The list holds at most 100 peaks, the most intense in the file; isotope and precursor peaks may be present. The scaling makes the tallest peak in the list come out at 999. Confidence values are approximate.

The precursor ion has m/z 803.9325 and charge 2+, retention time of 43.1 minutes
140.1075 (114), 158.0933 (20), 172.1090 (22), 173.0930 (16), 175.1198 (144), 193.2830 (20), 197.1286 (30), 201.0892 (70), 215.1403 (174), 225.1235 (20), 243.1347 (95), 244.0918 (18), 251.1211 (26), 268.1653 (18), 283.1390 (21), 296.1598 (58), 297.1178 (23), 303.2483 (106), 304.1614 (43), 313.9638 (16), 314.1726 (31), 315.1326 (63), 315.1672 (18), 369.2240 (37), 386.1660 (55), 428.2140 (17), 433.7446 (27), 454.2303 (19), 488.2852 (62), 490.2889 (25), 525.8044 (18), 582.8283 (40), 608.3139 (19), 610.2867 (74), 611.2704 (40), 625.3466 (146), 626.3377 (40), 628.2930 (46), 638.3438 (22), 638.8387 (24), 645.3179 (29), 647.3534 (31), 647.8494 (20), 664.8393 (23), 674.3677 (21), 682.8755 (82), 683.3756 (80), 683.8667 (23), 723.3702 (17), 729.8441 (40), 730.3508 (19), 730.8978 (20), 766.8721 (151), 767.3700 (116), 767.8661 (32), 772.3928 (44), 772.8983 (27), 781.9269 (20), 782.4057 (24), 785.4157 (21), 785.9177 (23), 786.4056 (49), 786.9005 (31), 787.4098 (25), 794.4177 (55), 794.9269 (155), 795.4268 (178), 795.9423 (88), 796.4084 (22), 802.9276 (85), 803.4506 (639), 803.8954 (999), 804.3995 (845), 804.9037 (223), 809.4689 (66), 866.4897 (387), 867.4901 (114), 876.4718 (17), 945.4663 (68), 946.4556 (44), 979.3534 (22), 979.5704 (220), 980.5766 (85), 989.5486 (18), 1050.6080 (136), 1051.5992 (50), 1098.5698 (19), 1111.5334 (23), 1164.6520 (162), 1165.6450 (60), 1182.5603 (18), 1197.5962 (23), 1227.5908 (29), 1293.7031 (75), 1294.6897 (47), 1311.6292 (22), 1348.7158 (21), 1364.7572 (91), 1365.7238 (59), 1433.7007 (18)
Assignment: EIAENALGK[Propionyl]HK[Propionyl]ER (prob. 0.90)
PTMs: propionylation on K9 and propionylation on K11; Theoretical neutral mass: 1605.8475 Da; Share of listed intensity explained: 42%; Bonds covered: 11 of 12; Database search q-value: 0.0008; Protein: Heterogeneous nuclear ribonucleoprotein H3 (HNRNPH3, P31942); Position in protein: 68-80; Species: Homo sapiens; Neutral mass: 1605.850 Da; Order not fixed by the main ion series: E1-I2
Identified fragments: y1-NH3 (158.0933), internal-AE-CO (173.0930), y1 (175.1198), internal-AE (201.0892), a2 (215.1403), b2-H2O (225.1235), b2 (243.1347), internal-EN (244.0918), b3-H2O (296.1598), internal-AEN-H2O (297.1178), y2 (304.1614), b3 (314.1726), internal-AEN (315.1326), internal-AENA (386.1660), internal-IAEN (428.2140), y6 2+ (433.7446), y3 (488.2852), y7 2+ (490.2889), y8 2+ (525.8044), y9 2+ (582.8283), y4-NH3 (608.3139), b6-H2O (610.2867), b6-NH3 (611.2704), y4 (625.3466), b6 (628.2930), y10-H2O 2+ (638.3438), y10-NH3 2+ (638.8387), y10 2+ (647.3534), y10 2+ iso1 (647.8494), y11-NH3 2+ (674.3677), y11 2+ (682.8755), y11 2+ iso1 (683.3756), b7-H2O (723.3702), y12-NH3 2+ (730.8978), prec-H2O 2+ (794.9269), prec-NH3 2+ (795.4268), y5 (809.4689), y6 (866.4897), y6 iso1 (867.4901), y7 (979.5704), y7 iso1 (980.5766), y8 (1050.6080), y9 (1164.6520), y9 iso1 (1165.6450), y10 (1293.7031), y11 (1364.7572)

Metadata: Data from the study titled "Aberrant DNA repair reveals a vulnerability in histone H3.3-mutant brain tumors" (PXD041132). The biological source of the sample is Homo sapiens. Experimental condition: strain: U2OS; material: cells (histone gel bands from total extract). Proteins were digested with trypsin. How were the spectra acquired? On Q Exactive HF, using HCD.